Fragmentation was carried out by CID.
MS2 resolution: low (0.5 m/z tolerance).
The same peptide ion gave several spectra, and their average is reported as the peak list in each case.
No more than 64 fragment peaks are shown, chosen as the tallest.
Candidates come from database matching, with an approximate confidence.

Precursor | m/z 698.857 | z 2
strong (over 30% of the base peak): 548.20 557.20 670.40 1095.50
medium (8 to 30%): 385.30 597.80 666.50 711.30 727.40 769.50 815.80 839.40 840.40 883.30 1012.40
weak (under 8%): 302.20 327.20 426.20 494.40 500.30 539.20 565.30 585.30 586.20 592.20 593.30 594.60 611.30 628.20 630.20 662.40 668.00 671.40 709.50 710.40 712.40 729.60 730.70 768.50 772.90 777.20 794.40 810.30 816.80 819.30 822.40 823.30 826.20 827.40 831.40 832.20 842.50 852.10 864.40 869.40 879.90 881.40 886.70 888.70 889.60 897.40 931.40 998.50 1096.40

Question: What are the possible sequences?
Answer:
- SDVPDNVIGDPLR (confidence 0.99)

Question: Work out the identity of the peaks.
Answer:
y3	385.30
y4	500.30
y5	557.20
y6	670.40
y7	769.50
y8	883.30
y9	998.50
y10	1095.50
y10++	548.20
y11++	597.80
b3	302.20
b6	628.20
b7	727.40
b9	897.40
b10	1012.40
b6-NH3	611.30
b8-H2O	822.40
b8-NH3	823.30
y6 13C	671.40
y10 13C	1096.40